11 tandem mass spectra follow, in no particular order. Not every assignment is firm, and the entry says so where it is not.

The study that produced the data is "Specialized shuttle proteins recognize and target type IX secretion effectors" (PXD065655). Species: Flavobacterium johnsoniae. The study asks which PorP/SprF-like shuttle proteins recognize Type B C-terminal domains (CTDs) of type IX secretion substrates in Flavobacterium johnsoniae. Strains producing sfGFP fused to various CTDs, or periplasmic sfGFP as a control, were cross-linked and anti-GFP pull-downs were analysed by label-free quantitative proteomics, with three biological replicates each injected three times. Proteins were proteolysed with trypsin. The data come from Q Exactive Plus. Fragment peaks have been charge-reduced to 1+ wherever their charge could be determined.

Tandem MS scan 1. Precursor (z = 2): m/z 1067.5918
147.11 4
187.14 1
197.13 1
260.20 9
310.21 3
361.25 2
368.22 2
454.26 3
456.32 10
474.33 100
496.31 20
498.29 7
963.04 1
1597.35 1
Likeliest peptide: IYNTVFSITNLYETLTIK via the M+1 peak
Estimated confidence: 0.55
Fragment assignments: 147.11 -> y(1); 260.20 -> y(2); 361.25 -> y(3); 456.32 -> y(4)-H2O; 474.33 -> y(4)

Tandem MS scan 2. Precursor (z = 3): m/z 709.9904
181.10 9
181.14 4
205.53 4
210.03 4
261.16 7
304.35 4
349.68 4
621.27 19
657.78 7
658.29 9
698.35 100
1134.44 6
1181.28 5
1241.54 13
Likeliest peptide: not identified

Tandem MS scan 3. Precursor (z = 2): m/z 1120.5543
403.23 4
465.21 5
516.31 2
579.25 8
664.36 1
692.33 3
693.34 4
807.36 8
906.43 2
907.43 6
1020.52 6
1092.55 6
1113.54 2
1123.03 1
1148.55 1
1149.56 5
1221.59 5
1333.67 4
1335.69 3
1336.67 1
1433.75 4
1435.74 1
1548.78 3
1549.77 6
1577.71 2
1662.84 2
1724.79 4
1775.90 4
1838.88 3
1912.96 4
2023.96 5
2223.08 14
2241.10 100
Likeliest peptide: KAFDFGQLNAT[+27.9949]LVGNINDM[+15.9949]K
Estimated confidence: 0.35
Fragment assignments: 807.36 -> y(7); 906.43 -> y(8); 1092.55 -> b(10); 1148.55 -> y(10); 1221.59 -> b(11); 1433.75 -> b(13); 2023.96 -> y(18)-NH3

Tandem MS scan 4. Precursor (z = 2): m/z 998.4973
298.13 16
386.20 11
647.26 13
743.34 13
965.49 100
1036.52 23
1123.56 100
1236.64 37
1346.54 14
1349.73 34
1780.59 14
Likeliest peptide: GETSNSAIISAPGDYSVTVK
Estimated confidence: 0.90
Fragment assignments: 647.26 -> b(7); 965.49 -> y(9); 1036.52 -> y(10); 1123.56 -> y(11); 1236.64 -> y(12); 1349.73 -> y(13)

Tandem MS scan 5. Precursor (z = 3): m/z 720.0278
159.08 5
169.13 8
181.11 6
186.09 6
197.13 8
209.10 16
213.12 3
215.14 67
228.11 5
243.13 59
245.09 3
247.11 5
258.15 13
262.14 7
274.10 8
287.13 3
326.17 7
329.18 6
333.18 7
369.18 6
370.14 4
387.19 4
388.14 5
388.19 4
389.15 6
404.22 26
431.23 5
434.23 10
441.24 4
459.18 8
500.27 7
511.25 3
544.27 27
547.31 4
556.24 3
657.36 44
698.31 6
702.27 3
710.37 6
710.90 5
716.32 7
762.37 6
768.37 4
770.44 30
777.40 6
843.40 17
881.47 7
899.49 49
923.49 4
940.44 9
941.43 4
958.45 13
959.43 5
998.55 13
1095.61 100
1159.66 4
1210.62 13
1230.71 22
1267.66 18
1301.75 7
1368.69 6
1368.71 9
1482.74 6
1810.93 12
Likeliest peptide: IETGVANTGDPVEIIGM[+57.0215]GAEK
Estimated confidence: 0.35
Fragment assignments: 215.14 -> a(2); 243.13 -> b(2); 258.15 -> y(2)-H2O; 274.10 -> internal TGD; 287.13 -> internal ANT; 326.17 -> b(3)-H2O; 329.18 -> y(3)-H2O; 369.18 -> internal GDPV; 387.19 -> y(4)-NH3; 388.14 -> internal NTGD; 404.22 -> y(4); 500.27 -> b(5); 940.44 -> b(10)-H2O; 958.45 -> b(10)

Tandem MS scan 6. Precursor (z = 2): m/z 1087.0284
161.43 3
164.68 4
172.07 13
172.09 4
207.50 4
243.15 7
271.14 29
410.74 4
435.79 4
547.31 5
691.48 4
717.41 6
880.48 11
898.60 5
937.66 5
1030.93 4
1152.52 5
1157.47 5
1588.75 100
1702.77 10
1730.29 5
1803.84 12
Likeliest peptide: GNVVTNP[+15.9949]GDLM[+15.9949]YYGIDATIK
Estimated confidence: 0.35
Fragment assignments: 172.07 -> b(2); 243.15 -> a(3); 271.14 -> b(3); 547.31 -> y(5); 717.41 -> y(7); 880.48 -> y(8); 1588.75 -> y(14); 1803.84 -> y(16)

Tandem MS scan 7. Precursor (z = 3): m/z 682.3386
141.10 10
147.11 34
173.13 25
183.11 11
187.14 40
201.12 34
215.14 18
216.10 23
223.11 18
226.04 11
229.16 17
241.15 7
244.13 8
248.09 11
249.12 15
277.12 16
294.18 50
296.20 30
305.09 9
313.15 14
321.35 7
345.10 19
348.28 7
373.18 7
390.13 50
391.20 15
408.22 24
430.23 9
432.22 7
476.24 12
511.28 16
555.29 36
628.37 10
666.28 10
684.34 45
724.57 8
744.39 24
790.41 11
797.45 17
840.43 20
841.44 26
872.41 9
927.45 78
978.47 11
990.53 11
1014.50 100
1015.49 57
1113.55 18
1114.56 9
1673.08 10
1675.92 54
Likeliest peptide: VTISQVSGC[+57.0215]VSSK[+27.9949]EFNFK
Estimated confidence: 0.90
Fragment assignments: 147.11 -> y(1); 173.13 -> a(2); 183.11 -> b(2)-H2O; 187.14 -> internal TI-CO; 201.12 -> b(2); 215.14 -> internal TI; 216.10 -> internal SQ; 244.13 -> internal SK[+27.9949]; 249.12 -> internal EF-CO; 277.12 -> internal EF; 294.18 -> y(2); 296.20 -> b(3)-H2O; 305.09 -> internal SGC[+57.0215]; 391.20 -> y(3)-NH3; 408.22 -> y(3); 430.23 -> internal TISQ; 511.28 -> b(5)-H2O; 555.29 -> y(4); 628.37 -> b(6); 684.34 -> y(5); 840.43 -> y(6); 927.45 -> y(7); 1014.50 -> y(8); 1113.55 -> y(9)

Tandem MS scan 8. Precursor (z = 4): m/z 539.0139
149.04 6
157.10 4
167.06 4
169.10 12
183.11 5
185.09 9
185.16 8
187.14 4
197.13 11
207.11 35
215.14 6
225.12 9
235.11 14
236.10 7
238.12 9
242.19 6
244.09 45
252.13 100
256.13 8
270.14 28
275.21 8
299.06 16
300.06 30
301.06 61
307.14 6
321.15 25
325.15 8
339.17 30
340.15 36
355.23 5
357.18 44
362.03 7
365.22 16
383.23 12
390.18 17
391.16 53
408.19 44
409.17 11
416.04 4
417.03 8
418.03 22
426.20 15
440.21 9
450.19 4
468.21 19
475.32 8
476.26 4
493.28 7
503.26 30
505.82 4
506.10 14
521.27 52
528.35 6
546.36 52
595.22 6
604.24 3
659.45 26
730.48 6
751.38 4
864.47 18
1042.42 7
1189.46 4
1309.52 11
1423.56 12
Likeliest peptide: AYM[+15.9949]N[+0.9840]SVHPDYNNAIASLKK
Estimated confidence: 0.40
Other possibilities: AYM[+15.9949]NSVHPDYN[+0.9840]NAIASLKK (prob. 0.30); AYM[+15.9949]NSVHPDYNN[+0.9840]AIASLKK (prob. 0.15)
Fragment assignments for the first candidate: 207.11 -> a(2); 235.11 -> b(2); 275.21 -> y(2); 450.19 -> b(8)-H2O++; 475.32 -> y(4); 528.35 -> y(5)-H2O; 546.36 -> y(5); 659.45 -> y(6); 730.48 -> y(7); 1309.52 -> b(11); 1423.56 -> b(12)

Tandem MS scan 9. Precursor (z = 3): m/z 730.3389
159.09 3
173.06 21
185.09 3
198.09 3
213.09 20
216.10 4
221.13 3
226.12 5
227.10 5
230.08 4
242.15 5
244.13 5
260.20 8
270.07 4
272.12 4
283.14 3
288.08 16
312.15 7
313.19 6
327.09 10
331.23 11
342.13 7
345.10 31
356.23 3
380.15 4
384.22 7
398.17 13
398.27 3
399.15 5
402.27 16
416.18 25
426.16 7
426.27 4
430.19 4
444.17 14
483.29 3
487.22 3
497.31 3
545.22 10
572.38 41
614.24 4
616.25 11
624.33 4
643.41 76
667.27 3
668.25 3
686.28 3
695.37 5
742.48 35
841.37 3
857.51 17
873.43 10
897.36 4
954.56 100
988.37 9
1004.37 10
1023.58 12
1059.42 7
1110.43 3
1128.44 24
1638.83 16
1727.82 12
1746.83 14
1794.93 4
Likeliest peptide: DGDGVADKDDAC[+57.0215]P[+15.9949]DVAGLAALK
Estimated confidence: 0.25
Fragment assignments: 173.06 -> b(2); 230.08 -> internal GDG; 242.15 -> internal AGL; 244.13 -> internal DK; 260.20 -> y(2); 270.07 -> b(3)-H2O; 272.12 -> internal DGV; 288.08 -> b(3); 313.19 -> internal AGLA; 327.09 -> b(4)-H2O; 331.23 -> y(3); 345.10 -> b(4); 402.27 -> y(4); 416.18 -> a(5); 426.16 -> b(5)-H2O; 430.19 -> internal ADKD; 444.17 -> b(5); 572.38 -> y(6); 643.41 -> y(7); 742.48 -> y(8); 857.51 -> y(9); 873.43 -> y(17)++; 988.37 -> b(10); 1059.42 -> b(11); 1727.82 -> y(17)-H2O

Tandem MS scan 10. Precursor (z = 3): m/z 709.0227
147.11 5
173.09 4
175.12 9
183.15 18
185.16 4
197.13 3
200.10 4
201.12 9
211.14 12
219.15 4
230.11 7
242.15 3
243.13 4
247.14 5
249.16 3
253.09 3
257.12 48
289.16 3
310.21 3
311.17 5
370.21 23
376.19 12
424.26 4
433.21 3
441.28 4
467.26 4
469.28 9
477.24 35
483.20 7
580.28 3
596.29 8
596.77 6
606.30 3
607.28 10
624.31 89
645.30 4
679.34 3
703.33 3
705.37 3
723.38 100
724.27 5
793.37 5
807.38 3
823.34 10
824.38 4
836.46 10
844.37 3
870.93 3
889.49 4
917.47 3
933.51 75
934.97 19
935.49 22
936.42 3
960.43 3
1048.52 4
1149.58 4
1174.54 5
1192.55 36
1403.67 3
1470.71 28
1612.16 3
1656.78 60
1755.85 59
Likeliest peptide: GAQLVADGLETDPIVFTSNR with a sodium ion in place of a proton (+21.982 Da) (unlocalised)
Estimated confidence: 0.90
Fragment assignments: 175.12 -> y(1); 183.15 -> internal PI-CO; 200.10 -> internal AQ; 211.14 -> internal PI; 219.15 -> internal VF-CO; 242.15 -> internal QL; 247.14 -> internal VF; 257.12 -> b(3); 289.16 -> y(2); 310.21 -> internal PIV; 370.21 -> b(4); 376.19 -> y(3); 441.28 -> a(5); 467.26 -> y(8)++; 469.28 -> b(5); 477.24 -> y(4); 606.30 -> y(5)-H2O; 607.28 -> y(5)-NH3; 624.31 -> y(5); 705.37 -> y(6)-H2O; 723.38 -> y(6); 793.37 -> y(14)++; 836.46 -> y(7); 933.51 -> y(8); 934.97 -> y(17)++; 1149.58 -> y(10); 1174.54 -> b(12)-H2O; 1192.55 -> b(12); 1470.71 -> y(13); 1656.78 -> y(15); 1755.85 -> y(16)

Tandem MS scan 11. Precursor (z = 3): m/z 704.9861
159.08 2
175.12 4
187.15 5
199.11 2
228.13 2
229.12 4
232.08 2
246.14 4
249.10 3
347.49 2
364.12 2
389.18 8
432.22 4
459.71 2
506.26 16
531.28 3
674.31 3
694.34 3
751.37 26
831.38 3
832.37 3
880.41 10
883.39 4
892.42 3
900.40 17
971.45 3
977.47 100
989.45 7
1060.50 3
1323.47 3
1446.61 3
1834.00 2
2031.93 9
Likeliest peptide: QHDFFK[+27.9949]SAM[+15.9949]PEGYVQER
Estimated confidence: 0.90
Fragment assignments: 159.08 -> internal SA; 175.12 -> y(1); 228.13 -> internal VQ; 249.10 -> b(2)-NH3; 364.12 -> b(3)-NH3; 432.22 -> y(3); 459.71 -> b(7)++; 531.28 -> y(4); 674.31 -> internal PEGYVQ; 751.37 -> y(6); 831.38 -> b(6); 832.37 -> b(14)-H2O++; 880.41 -> y(7); 900.40 -> b(7)-H2O; 977.47 -> y(8); 989.45 -> b(8); 1060.50 -> y(9)-CH4SO